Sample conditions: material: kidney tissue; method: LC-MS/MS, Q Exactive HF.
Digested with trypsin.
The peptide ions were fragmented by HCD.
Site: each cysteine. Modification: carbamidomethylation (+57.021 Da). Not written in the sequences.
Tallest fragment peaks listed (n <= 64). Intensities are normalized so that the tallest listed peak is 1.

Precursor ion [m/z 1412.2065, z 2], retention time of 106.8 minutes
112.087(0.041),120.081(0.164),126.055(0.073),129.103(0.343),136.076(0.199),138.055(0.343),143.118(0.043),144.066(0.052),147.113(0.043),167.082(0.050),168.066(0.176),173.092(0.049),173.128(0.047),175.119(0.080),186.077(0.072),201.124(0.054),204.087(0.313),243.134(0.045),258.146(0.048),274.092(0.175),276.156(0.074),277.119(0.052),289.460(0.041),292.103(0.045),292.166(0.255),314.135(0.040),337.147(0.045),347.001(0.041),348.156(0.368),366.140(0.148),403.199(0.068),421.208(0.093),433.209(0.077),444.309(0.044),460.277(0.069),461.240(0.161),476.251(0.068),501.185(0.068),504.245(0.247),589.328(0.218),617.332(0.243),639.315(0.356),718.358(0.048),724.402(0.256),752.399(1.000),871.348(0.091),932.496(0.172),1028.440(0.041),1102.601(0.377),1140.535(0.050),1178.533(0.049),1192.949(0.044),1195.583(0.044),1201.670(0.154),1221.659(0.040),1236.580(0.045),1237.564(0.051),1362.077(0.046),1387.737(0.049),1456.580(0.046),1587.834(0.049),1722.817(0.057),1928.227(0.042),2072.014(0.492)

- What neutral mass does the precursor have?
  2822.398 Da, found by subtracting 1.00728 from the m/z and multiplying the difference by 2.

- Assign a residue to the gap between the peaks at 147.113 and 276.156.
  The residue matching the gap of 129.043 is glutamate (E), residue mass 129.043.

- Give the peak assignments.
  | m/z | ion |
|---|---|
| 147.113 | y1 +K |
| 276.156 | y2 +E |
| 460.277 | y4 +AI |
| 718.358 | y6 +EE |
| 932.496 | y8 +TL |
| 1102.601 | y10 +GL |
| 1201.670 | y11 +V |
| 1387.737 | y12 +W |
| 1587.834 | y14 +AE |
| 2072.014 | y18 |
| 292.166 | b2 +YK |
| 421.208 | b3 +E |
| 639.315 | b5 +FA |
| 752.399 | b6 +I |
| 1236.580 | b10 |
| 129.103 | y1-H2O |
| 258.146 | y2-H2O |
| 403.199 | b3-H2O |
| 724.402 | a6 |
| 243.134 | internal LE |
| 277.119 | internal EF |
| 348.156 | internal EFA |
| 461.240 | internal EFAI |
| 476.251 | internal KEFA |
| 120.081 | imm F |
| 136.076 | imm Y |

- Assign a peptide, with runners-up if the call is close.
  1) YKEFAIPEEEAEWVGLTLEEAIEK [near certain, 99%]

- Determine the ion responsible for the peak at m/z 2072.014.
  m/z: 2072.014 | Ion: y18 | Description: the last 18 residues (PEEEAEWVGLTLEEAIEK), charge 1+

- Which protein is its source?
  Large ribosomal subunit protein bL28m (MRPL28, Q13084), residues 191 to 214.